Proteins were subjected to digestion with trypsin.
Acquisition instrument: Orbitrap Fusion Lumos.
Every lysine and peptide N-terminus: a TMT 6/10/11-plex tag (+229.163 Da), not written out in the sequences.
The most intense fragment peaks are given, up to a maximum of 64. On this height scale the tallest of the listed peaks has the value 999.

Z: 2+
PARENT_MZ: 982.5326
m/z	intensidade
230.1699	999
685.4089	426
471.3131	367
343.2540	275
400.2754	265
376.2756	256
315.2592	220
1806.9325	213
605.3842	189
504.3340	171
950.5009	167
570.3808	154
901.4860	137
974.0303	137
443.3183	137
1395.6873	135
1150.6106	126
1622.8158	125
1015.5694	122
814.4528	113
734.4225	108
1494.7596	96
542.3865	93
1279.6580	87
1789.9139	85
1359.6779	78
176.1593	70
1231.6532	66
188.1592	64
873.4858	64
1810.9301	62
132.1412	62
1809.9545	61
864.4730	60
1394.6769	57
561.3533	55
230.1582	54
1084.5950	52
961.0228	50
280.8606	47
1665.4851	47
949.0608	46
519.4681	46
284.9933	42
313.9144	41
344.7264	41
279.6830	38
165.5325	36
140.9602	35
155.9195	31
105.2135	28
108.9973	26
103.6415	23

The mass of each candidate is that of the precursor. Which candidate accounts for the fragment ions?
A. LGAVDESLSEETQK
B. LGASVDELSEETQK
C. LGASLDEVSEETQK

A, peptide LGAVDESLSEETQK. b and y ions matched in the spectrum: 16 for A, 10 for B and 9 for C.

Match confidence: very strong
Annotated peaks: 376.2756 is y1, 504.3340 is y2, 605.3842 is y3, 734.4225 is y4, 950.5009 is y6, 1150.6106 is y8, 1279.6580 is y9, 1394.6769 is y10, 343.2540 is b1, 400.2754 is b2, 471.3131 is b3, 570.3808 is b4, 685.4089 is b5, 814.4528 is b6, 901.4860 is b7, 1359.6779 is b11, 315.2592 is a1, 443.3183 is a3, 542.3865 is a4, 873.4858 is a7, 974.0303 is parent-NH3^2+, 230.1699 is tag ion